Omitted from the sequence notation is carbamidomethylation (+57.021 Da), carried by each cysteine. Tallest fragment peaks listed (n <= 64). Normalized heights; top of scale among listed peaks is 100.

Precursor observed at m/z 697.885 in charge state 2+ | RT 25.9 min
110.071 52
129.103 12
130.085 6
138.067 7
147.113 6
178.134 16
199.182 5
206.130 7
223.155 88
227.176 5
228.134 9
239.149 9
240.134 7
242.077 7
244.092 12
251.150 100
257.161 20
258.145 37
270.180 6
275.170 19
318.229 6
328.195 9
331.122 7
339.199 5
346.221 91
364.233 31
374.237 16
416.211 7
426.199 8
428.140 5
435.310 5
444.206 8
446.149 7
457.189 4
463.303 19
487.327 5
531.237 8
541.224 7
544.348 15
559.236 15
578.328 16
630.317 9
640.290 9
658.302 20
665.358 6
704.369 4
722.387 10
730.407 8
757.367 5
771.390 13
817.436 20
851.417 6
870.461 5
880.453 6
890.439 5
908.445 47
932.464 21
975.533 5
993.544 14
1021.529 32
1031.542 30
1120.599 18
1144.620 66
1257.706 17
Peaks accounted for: 110.071 -> immonium H, 129.103 -> y1-H2O, 130.085 -> y1-NH3, 147.113 -> y1, 199.182 -> internal-LL-CO, 223.155 -> a2, 227.176 -> internal-LL, 228.134 -> internal-VQ, 244.092 -> internal-GEG, 251.150 -> b2, 257.161 -> y2-H2O, 258.145 -> y2-NH3, 270.180 -> internal-GLV, 275.170 -> y2, 328.195 -> y6-H2O++, 331.122 -> internal-SGEG, 346.221 -> b3-H2O, 364.233 -> b3, 374.237 -> y3, 435.310 -> a4, 463.303 -> b4, 487.327 -> y4, 544.348 -> y5, 578.328 -> b5, 665.358 -> b6, 704.369 -> b7-H2O, 722.387 -> b7, 730.407 -> y7, 817.436 -> y8, 851.417 -> b8, 880.453 -> a9, 890.439 -> b9-H2O, 908.445 -> b9, 932.464 -> y9, 1021.529 -> b10, 1031.542 -> y10, 1120.599 -> b11, 1144.620 -> y11, 1257.706 -> y12
Best hit: HLLVDSGEGLVQK (0.99)
Modified residues: none | Molecular formula: C61H103N17O20 | Theoretical neutral mass: 1393.7565 Da | Matched intensity: 81% | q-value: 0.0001 | Protein match: Polymeric immunoglobulin receptor (PIGR, P01832) | Measured neutral mass: 1393.755 Da | Residues whose order the peaks leave open: none

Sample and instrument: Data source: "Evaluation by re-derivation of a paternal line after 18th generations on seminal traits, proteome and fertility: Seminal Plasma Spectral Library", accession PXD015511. Sampled organism(s): Oryctolagus cuniculus. The study asks whether 18 generations of selection for daily weight gain in a paternal rabbit line changed semen traits, the seminal plasma and sperm proteome, and fertility, by comparing two groups re-derived from vitrified embryos. These runs form a spectral library: a pool of seminal plasma from both groups, split into gel slices and run in data-dependent mode to support later SWATH quantification. Enzyme: trypsin. The spectra were recorded on TripleTOF 5600.